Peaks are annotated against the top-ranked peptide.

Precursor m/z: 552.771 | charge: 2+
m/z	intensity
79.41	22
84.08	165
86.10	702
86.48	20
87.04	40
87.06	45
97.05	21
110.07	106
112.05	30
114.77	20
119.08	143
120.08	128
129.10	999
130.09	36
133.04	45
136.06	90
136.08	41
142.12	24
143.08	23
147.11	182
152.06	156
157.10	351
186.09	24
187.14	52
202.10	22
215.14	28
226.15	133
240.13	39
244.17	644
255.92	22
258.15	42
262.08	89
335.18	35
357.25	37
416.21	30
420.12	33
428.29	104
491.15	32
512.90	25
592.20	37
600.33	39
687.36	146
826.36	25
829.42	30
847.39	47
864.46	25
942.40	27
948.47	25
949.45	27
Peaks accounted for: 147.11 (y_1), 244.17 (y_2), 357.25 (y_3), 428.29 (y_4), 600.33 (y_6), 687.36 (y_7), 847.39 (y_8), 157.10 (b_1), 258.15 (b_2), 130.09 (y_1-NH3), 226.15 (y_2-H2O), 335.18 (y_7-H2O++), 240.13 (b_2-H2O), 129.10 (a_1), 262.08 (int. TC(+57.02)), 420.12 (int. C(+57.02)SGD), 84.08 (K-NH3 immonium), 86.10 (L/I immonium), 133.04 (C(cam) immonium)
Candidate: (+43.01)-ITC(+57.02)SGDALPK
Confidence: near certain
Molecular formula: C45H77N13O17S
Calculated mass: 1103.5281 Da
Explained intensity: 74%
Precursor neutral mass: 1103.527 Da

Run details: The sample was prepared from Homo sapiens. Sample details: material: lung tissue; clinical group: adjacent non-tumor lung; method: label-free LC-MS/MS, Q Exactive, basic reversed-phase fractionation; fraction: bRPLC fraction 05. Digestion: trypsin. Fragmented using HCD.